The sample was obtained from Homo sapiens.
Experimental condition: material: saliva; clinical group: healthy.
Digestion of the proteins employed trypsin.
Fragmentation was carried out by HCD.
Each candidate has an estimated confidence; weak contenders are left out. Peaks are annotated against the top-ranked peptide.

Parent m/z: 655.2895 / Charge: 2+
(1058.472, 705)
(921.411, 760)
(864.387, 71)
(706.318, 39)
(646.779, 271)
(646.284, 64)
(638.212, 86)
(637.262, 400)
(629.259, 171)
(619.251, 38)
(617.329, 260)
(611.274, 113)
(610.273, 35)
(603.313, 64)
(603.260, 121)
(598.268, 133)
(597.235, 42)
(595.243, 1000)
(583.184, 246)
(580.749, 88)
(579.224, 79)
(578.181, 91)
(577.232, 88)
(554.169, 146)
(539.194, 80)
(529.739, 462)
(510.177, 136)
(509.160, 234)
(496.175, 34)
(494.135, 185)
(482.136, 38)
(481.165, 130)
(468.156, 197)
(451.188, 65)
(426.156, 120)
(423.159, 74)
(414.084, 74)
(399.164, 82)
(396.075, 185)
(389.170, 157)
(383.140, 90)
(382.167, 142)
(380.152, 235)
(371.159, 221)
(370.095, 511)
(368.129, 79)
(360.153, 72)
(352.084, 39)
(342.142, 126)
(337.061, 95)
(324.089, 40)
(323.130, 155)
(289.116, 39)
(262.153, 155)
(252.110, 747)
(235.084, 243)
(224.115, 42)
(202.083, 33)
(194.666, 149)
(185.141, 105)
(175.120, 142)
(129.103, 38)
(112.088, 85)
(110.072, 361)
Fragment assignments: 175.12 = y1 +R, 262.15 = y2 +S, 706.32 = y5 +WEQ(deam), 864.39 = y7 +SA, 921.41 = y8 +G, 1058.47 = y9 +H, 529.74 = y9(2+), 598.27 = y10(2+) +H, 252.11 = b2 +NH, 389.17 = b3 +H, 235.08 = b2-17, 371.16 = b3-18, 451.19 = b8-18(2+), 224.12 = a2, 646.28 = precursor-18(2+), 646.78 = precursor-17(2+), 110.07 = imm(H), 112.09 = imm(R-17)
Rank 1: NHHGSAWEQ(deam)SR
P(correct): 99%
PTMs: deamidation on Q9
Formula: C54H76N20O19
Explained intensity: 42%
Organism: Homo sapiens